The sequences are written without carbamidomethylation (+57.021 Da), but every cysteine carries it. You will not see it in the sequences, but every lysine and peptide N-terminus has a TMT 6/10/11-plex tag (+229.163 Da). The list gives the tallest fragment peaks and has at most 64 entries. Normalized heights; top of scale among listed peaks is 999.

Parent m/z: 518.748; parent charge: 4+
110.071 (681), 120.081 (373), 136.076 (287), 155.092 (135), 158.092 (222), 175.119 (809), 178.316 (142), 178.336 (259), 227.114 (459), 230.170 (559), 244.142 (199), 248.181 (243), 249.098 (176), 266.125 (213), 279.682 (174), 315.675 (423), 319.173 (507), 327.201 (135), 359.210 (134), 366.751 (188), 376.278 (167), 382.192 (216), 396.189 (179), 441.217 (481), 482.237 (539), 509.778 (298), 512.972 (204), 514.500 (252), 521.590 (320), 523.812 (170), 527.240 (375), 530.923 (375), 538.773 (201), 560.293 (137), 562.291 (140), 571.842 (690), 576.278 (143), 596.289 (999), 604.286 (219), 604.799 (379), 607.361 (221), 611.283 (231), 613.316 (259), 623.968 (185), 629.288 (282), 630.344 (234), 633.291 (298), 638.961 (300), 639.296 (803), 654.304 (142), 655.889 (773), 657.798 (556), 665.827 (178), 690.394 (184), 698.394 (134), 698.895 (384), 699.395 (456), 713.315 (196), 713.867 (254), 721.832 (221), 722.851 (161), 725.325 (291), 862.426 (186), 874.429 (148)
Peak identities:
mz,ion
175.12,y1 +R
319.17,y3 +GS
482.24,y4 +Y
611.28,y5 +E
725.33,y6 +N
441.22,y7^2+ +R
527.24,y9^2+ +GD
629.29,y11^2+ +GF
657.80,y12^2+ +G
721.83,y13^2+ +Q
359.21,b1 +E
630.34,b3 +RD
315.68,b3^2+
538.77,b8^2+
596.29,b9^2+ +D
530.92,b12^3+ +RNE
604.29,b14^3+ +YG
633.29,b15^3+ +S
158.09,y1-NH3
244.14,y2-H2O
713.32,y13-NH3^2+
613.32,b3-NH3
665.83,b10-NH3^2+
722.85,b11-NH3^2+
514.50,parent-NH3^4+
120.08,immonium F
136.08,immonium Y
230.17,whole tag
Rank 1: ERDQGGFGDRNEYGSR
Posterior probability: 99%
Alternative assignments: none in contention
Mods: only the fixed ones; Elemental formula: C82[13C]4H131N28[15N]O31; Share of listed intensity explained: 50%; Bond coverage: 13 of 15; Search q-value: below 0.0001; Protein: Far upstream element-binding protein 2 (KHSRP, Q92945); Species: Homo sapiens; Neutral mass: 2070.963 Da; Residues the ladder does not order: R2-D3, G6-F7

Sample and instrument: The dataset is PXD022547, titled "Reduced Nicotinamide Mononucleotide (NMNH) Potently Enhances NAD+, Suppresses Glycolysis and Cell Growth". The analysed material came from Homo sapiens. Sample details: material: cultured cells. Protein digestion was performed with trypsin. Instrument and fragmentation method: Orbitrap Fusion Lumos, HCD.